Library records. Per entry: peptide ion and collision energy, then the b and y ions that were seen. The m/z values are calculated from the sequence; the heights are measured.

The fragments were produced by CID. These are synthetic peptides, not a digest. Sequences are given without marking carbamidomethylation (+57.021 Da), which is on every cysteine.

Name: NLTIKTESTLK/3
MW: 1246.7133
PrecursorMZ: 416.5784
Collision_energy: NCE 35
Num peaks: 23
130.602 2 y(2)++
147.113 5 y(1)+
224.642 2 y(4)++
228.134 2 b(2)+
260.197 4 y(2)+
285.684 49 b(5)++
289.163 4 y(5)++
329.182 1 b(3)+
336.208 17 b(6)++
339.687 20 y(6)++
361.245 10 y(3)+
400.729 29 b(7)++
403.735 2 y(7)++
444.245 4 b(8)++
448.277 71 y(4)+
510.800 5 y(9)++
551.311 5 b(10)++
567.342 100 y(10)++
570.361 11 b(5)+
577.319 32 y(5)+
671.409 5 b(6)+
678.367 41 y(6)+
800.451 1 b(7)+

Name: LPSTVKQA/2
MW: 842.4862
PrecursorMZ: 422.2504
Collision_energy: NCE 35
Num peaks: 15
211.144 16 b(2)+
218.114 4 y(2)+
298.176 3 b(3)+
317.182 3 y(6)++
346.208 6 y(3)+
365.708 100 y(7)++
377.727 7 b(7)++
399.224 8 b(4)+
445.277 6 y(4)+
498.292 5 b(5)+
546.325 6 y(5)+
626.387 12 b(6)+
633.357 33 y(6)+
730.409 11 y(7)+
754.446 1 b(7)+

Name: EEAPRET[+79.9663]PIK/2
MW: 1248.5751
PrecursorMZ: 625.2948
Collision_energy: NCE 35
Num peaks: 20
259.092 4 b(2)+
260.197 4 y(2)+
330.130 2 b(3)+
356.667 1 b(6)++
357.250 100 y(3)+
412.207 14 y(6)++
447.174 58 b(7)++
460.734 26 y(7)++
496.252 97 y(8)++
538.264 16 y(4)+
552.242 26 b(9)++
560.774 22 y(9)++
583.283 8 b(5)+
667.306 6 y(5)+
712.326 22 b(6)+
823.407 5 y(6)+
893.340 10 b(7)+
920.460 19 y(7)+
991.497 5 y(8)+
1103.477 20 b(9)+

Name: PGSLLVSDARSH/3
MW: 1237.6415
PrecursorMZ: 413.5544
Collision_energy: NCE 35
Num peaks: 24
155.081 5 b(2)+
156.077 8 y(1)+
235.627 89 y(4)++
242.114 5 b(3)+
243.109 5 y(2)+
293.141 11 y(5)++
336.657 61 y(6)++
355.198 16 b(4)+
386.191 45 y(7)++
399.210 21 y(3)+
442.733 24 y(8)++
468.282 55 b(5)+
470.247 24 y(4)+
498.777 8 b(10)++
499.275 11 y(9)++
542.293 26 b(11)++
542.791 55 y(10)++
567.350 32 b(6)+
571.302 100 y(11)++
585.274 24 y(5)+
654.382 5 b(7)+
672.306 61 y(6)+
769.409 18 b(8)+
771.374 11 y(7)+